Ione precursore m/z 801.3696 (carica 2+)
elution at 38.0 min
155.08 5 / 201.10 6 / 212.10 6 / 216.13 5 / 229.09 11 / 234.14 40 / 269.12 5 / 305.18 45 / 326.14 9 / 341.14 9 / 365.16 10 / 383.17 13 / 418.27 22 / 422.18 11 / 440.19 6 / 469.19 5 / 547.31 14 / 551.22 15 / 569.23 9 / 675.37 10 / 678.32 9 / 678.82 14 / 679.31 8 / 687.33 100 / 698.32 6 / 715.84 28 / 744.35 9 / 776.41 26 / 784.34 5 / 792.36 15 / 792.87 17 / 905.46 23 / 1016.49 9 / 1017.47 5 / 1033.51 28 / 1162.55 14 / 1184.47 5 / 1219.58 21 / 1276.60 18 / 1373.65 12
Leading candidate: GGGGPGGEQETQELASK
Reliability: 0.99
PTMs: none | Formula: C64H104N20O28 | Calculated monoisotopic mass: 1600.7329 Da | Precursor mass error: -5.1 ppm | Matched intensity: 96% | Bond coverage: 14 of 16 | Observed mass: 1600.725 Da | Residues whose order the peaks leave open: S16-K17
Peaks accounted for: 155.08 [internal-GP]; 201.10 [a4+]; 212.10 [internal-GGP]; 216.13 [y2-H2O+]; 229.09 [b4+]; 234.14 [y2+]; 269.12 [internal-GGGP]; 305.18 [y3+]; 326.14 [b5+]; 341.14 [internal-PGGE]; 365.16 [b6-H2O+]; 383.17 [b6+]; 418.27 [y4+]; 422.18 [b7-H2O+]; 440.19 [b7+]; 547.31 [y5+]; 551.22 [b8-H2O+]; 569.23 [b8+]; 675.37 [y6+]; 678.32 [y13-H2O++]; 678.82 [y13-NH3++]; 687.33 [y13++]; 715.84 [y14++]; 744.35 [y15++]; 776.41 [y7+]; 792.36 [parent-H2O++]; 792.87 [parent-NH3++]; 905.46 [y8+]; 1016.49 [y9-NH3+]; 1033.51 [y9+]; 1162.55 [y10+]; 1184.47 [b13+]; 1219.58 [y11+]; 1276.60 [y12+]; 1373.65 [y13+]

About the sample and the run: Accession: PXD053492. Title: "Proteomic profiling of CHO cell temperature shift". Source species: Cricetulus griseus. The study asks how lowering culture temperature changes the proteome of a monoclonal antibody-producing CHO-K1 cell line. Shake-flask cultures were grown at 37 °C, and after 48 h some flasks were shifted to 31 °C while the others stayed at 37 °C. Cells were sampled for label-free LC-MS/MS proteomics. Peptides were produced with trypsin as the protease. Instrument: Orbitrap Eclipse, HCD.